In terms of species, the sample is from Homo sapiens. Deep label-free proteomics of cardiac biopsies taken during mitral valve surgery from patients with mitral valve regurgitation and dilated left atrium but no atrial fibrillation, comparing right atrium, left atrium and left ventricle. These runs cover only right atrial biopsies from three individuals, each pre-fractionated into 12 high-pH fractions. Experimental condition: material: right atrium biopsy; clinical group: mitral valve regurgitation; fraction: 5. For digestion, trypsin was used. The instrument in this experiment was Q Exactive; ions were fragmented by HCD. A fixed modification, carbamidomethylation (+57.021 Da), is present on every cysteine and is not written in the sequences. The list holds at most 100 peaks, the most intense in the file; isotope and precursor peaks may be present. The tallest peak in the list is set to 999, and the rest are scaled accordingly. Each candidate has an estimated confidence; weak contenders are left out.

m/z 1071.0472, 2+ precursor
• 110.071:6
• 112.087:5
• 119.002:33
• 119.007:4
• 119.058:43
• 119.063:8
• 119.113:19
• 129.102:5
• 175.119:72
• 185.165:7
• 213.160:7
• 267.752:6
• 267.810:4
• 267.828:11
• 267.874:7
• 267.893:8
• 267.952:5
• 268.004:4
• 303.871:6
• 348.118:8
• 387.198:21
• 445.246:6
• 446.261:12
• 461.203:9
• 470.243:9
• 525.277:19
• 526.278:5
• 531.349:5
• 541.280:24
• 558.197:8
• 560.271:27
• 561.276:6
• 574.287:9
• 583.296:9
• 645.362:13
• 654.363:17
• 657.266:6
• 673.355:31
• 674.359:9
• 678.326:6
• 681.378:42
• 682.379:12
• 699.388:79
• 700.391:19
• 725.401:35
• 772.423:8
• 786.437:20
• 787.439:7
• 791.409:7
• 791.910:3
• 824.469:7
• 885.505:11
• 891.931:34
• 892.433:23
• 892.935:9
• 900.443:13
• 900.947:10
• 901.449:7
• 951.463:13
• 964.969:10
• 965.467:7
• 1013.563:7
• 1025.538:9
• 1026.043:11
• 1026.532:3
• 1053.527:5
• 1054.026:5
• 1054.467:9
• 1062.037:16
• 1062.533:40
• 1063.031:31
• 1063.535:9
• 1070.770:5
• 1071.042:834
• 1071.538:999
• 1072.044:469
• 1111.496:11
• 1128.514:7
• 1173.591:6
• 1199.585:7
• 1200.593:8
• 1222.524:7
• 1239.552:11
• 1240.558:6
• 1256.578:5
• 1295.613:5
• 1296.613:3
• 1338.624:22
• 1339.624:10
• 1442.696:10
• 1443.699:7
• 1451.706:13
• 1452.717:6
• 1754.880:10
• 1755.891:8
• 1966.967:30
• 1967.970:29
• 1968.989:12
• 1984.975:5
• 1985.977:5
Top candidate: LVEW[Dioxidation]IIVQCGPDVGRPDR
Confidence: 90%
Modifications: dioxidation on W4 | Calculated monoisotopic mass: 2140.0735 Da | Error: +3.0 ppm | Share of listed intensity explained: 89% | Cleavages seen: 11 of 17 | Organism: Homo sapiens | Observed mass: 2140.080 Da
Ions assigned: [(112.087, "R-NH3 immonium"), (175.119, "y1"), (185.165, "a2"), (213.160, "b2"), (348.118, "internal-EW[Dioxidation]"), (387.198, "y3"), (445.246, "internal-W[Dioxidation]II"), (461.203, "internal-EW[Dioxidation]I"), (525.277, "internal-PDVGR"), (526.278, "internal-PDVGR isotope"), (560.271, "b4"), (561.276, "b4 isotope"), (574.287, "internal-EW[Dioxidation]II"), (583.296, "y5-NH3"), (645.362, "a5"), (673.355, "b5"), (674.359, "b5 isotope"), (678.326, "y12++"), (681.378, "y6-H2O"), (682.379, "y6-H2O isotope"), (699.388, "y6"), (700.391, "y6 isotope"), (786.437, "b6"), (787.439, "b6 isotope"), (791.409, "y14++"), (791.910, "y14++ isotope"), (885.505, "b7"), (891.931, "y15-NH3++"), (892.433, "y15-NH3++ isotope"), (892.935, "y15-NH3++ 2nd isotope"), (900.443, "y15++"), (900.947, "y15++ isotope"), (901.449, "y15++ 2nd isotope"), (951.463, "y9-NH3"), (964.969, "y16++"), (965.467, "y16++ isotope"), (1013.563, "b8"), (1062.037, "precursor-H2O++"), (1062.533, "precursor-NH3++"), (1063.031, "precursor-NH3++ isotope"), (1063.535, "precursor-NH3++ 2nd isotope"), (1071.042, "precursor++"), (1071.538, "precursor++ isotope"), (1072.044, "precursor++ 2nd isotope"), (1111.496, "y10-NH3"), (1128.514, "y10"), (1173.591, "b9"), (1239.552, "y11-NH3"), (1240.558, "y11-NH3 isotope"), (1256.578, "y11"), (1338.624, "y12-NH3"), (1339.624, "y12-NH3 isotope"), (1442.696, "b12"), (1443.699, "b12 isotope"), (1451.706, "y13-NH3"), (1452.717, "y13-NH3 isotope"), (1754.880, "b15"), (1755.891, "b15 isotope"), (1966.967, "b17"), (1967.970, "b17 isotope"), (1968.989, "b17 2nd isotope")]